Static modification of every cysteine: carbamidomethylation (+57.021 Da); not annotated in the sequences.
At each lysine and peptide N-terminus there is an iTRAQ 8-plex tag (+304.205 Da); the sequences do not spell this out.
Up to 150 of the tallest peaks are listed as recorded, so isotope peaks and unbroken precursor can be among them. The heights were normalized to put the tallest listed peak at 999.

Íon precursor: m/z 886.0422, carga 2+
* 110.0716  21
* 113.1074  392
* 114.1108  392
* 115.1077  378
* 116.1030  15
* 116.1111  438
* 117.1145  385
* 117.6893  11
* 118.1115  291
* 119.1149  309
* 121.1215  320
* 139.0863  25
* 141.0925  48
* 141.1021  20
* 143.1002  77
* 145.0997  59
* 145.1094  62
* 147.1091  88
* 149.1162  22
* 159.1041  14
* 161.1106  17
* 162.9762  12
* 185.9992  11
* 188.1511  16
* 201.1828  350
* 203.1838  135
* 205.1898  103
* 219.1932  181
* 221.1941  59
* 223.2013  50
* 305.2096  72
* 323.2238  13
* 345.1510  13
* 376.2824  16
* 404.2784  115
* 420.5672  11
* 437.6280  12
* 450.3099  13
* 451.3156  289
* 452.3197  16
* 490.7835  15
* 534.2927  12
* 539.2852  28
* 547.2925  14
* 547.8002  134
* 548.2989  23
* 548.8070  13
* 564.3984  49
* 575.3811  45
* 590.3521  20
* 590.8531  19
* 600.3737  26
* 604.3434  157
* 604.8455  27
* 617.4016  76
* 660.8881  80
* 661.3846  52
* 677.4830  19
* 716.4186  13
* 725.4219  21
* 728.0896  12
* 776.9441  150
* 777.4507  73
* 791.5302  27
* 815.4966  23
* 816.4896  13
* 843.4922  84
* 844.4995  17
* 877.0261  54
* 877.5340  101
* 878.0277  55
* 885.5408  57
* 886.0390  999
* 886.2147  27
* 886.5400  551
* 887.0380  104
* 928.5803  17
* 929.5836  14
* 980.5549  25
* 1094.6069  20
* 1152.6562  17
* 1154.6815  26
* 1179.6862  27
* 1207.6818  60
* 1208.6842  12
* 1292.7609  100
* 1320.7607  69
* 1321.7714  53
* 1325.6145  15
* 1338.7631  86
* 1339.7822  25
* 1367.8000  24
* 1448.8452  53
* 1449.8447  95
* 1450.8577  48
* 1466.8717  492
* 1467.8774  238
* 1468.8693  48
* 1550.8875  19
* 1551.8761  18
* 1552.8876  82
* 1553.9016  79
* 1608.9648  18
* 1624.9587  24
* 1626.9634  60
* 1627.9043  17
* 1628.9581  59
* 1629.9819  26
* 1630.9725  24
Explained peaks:
| m/z | ion |
|---|---|
| 451.3156 | y1 |
| 564.3984 | y2 |
| 677.4830 | y3 |
| 791.5302 | y4 |
| 928.5803 | y5 |
| 1154.6815 | y7 |
| 1367.8000 | y9 |
| 404.2784 | b1 |
| 617.4016 | b3 |
| 843.4922 | b5 |
| 980.5549 | b6 |
| 490.7835 | b6++ |
| 1094.6069 | b7 |
| 547.8002 | b7++ |
| 1207.6818 | b8 |
| 604.3434 | b8++ |
| 1320.7607 | b9 |
| 660.8881 | b9++ |
| 1292.7609 | y8-H2O |
| 600.3737 | b3-NH3 |
| 539.2852 | b7-NH3++ |
| 376.2824 | a1 |
| 815.4966 | a5 |
| 1179.6862 | a8 |
| 877.0261 | precursor-H2O++ |
| 877.5340 | precursor-NH3++ |
| 886.0390 | precursor++ |
| 110.0716 | imm. H |
| 305.2096 | whole tag |
| 113.1074 | reporter ion |
| 114.1108 | reporter ion |
| 115.1077 | reporter ion |
| 116.1030 | reporter ion |
| 116.1111 | reporter ion |
| 117.1145 | reporter ion |
| 118.1115 | reporter ion |
| 119.1149 | reporter ion |
| 121.1215 | reporter ion |
| 452.3197 | y1 13C |
| 548.2989 | b7++ 13C |
| 604.8455 | b8++ 13C |
| 661.3846 | b9++ 13C |
| 844.4995 | b5 13C |
| 878.0277 | precursor-NH3++ 13C |
| 886.5400 | precursor++ 13C |
| 887.0380 | precursor++ 13C2 |
| 929.5836 | y5 13C |
| 1208.6842 | b8 13C |
| 1321.7714 | b9 13C |
Suggested sequence: VGRPEHNLIK
Conf.: 99%
Modified residues: only the fixed ones
Chemical formula: C65[13C]14H135N23[15N]2O20
Calculated mass: 1770.0726 Da
Precursor error: -1.5 ppm
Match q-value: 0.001
Protein: 50S ribosomal protein L2, chloroplastic (PCOR1329_LOCUS20141, A0ABN9REY6)
Protein positions: 728-737
Measured neutral mass: 1770.070 Da
Residues the ladder does not order: G2-R3, P4-E5

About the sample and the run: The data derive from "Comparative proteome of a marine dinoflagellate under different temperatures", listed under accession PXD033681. The sample comes from Prorocentrum donghaiense. Sample details: material: cells; medium: K medium in filtered seawater (30 psu); itraq mix: 19, 22, 25 and 28 °C, two biological replicates each. Protein cleavage by trypsin. Fragment spectra were generated by HCD and measured on Q Exactive.